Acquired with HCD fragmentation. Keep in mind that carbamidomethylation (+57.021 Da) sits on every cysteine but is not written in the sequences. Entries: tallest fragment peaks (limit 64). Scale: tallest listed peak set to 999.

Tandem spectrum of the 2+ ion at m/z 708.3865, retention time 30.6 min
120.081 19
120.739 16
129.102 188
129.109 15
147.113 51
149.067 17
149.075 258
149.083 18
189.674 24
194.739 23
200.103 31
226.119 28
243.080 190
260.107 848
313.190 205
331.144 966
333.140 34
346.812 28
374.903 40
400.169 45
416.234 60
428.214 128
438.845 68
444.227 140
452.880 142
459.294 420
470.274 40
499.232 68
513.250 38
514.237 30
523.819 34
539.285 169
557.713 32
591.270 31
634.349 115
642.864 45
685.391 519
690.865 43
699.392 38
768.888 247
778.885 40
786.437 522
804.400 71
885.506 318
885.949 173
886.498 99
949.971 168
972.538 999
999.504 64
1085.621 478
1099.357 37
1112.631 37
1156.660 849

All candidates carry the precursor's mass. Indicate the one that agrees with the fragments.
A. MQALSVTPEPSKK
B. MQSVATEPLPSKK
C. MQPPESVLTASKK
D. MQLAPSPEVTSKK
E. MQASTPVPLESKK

Which one? A, MQALSVTPEPSKK.

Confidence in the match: very strong, 99%
Annotated peaks: y1-H2O at 129.102 | y1 at 147.113 | int(QA) at 200.103 | b2-NH3 at 243.080 | b2 at 260.107 | int(QAL) at 313.190 | b3 at 331.144 | a4 at 416.234 | b4 at 444.227 | y4 at 459.294 | b5-H2O at 513.250 | b5-NH3 at 514.237 | int(PEPSK) at 539.285 | y12-NH3 2+ at 634.349 | y12 2+ at 642.864 | y6 at 685.391 | y7 at 786.437 | y8 at 885.506 | y9 at 972.538 | y10 at 1085.621 | y11 at 1156.660